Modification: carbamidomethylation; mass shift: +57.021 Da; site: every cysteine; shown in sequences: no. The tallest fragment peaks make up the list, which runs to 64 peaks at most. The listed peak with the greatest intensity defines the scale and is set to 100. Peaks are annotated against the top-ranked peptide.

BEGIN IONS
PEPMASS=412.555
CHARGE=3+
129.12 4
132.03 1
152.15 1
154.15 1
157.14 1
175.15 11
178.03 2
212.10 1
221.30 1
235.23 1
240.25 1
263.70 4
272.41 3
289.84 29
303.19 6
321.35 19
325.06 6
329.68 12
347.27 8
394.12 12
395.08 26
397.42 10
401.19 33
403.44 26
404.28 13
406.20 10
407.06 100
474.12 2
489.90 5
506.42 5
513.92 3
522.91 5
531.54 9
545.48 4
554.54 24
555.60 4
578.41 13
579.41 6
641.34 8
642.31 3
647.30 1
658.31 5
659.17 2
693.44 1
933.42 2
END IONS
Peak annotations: 175.15 [y1+ +R] | 303.19 [y2+ +K] | 578.41 [y4+ +FQ] | 289.84 [y4++] | 693.44 [y5+ +D] | 347.27 [y5++] | 489.90 [y7++ +RE] | 554.54 [y8++ +E] | 272.41 [b4++] | 658.31 [b5+ +D] | 329.68 [b5++] | 403.44 [b6++ +F] | 933.42 [b7+ +Q] | 531.54 [b8++ +K] | 545.48 [y8-H2O++] | 641.34 [b5-NH3+] | 394.12 [b6-H2O++] | 579.41 [y4+ M+1] | 642.31 [b5-NH3+ M+1] | 659.17 [b5+ M+1]
Assignment: KEREDFQKR - 99%
Mods: none
Formula: C52H86N18O17
Source protein: SWI/SNF chromatin-remodeling complex subunit SWI1 (SWI1, P09547)
Organism: Saccharomyces cerevisiae
Precursor neutral mass: 1234.643 Da
Order taken from the database: R3-E4

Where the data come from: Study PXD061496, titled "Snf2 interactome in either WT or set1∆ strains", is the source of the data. The sample originates from Saccharomyces cerevisiae. The sample: material: Snf2-GFP affinity purification; extract: GFP nanobody pull-down, in-gel trypsin digest. The protease used was trypsin. Spectra were acquired on Orbitrap Fusion. MS2 resolution: low (0.5 m/z tolerance).